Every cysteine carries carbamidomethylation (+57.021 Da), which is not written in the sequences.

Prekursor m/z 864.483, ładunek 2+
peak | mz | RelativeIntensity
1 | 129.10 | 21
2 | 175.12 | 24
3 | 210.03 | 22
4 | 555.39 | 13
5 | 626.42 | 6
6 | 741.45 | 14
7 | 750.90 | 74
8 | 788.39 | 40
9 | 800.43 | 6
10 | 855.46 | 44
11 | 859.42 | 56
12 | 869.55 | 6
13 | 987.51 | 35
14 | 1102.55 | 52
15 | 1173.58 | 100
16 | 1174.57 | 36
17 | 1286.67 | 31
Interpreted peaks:
| m/z | ion |
|---|---|
| 175.12 | y1 |
| 788.39 | y7 |
| 859.42 | y8 |
| 987.51 | y9 |
| 1102.55 | y10 |
| 1173.58 | y11 |
| 1286.67 | y12 |
| 750.90 | y14++ |
| 800.43 | y15++ |
| 555.39 | b5 |
| 626.42 | b6 |
| 741.45 | b7 |
| 869.55 | b8 |
Likeliest peptide: KVTLLADKAGQAEVER (prob. 99%)
Molecular formula: C74H130N22O25
Matched intensity: 79%
From protein: Probable cytosol aminopeptidase (pepA, Q88P73)
Order not shown by the fragments: T3-L4, G10-E15

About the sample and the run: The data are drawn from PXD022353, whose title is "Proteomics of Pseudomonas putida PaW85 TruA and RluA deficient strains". Sample organism: Pseudomonas putida KT2440. The peptides come from proteins digested with trypsin. Instrument = LTQ Orbitrap XL.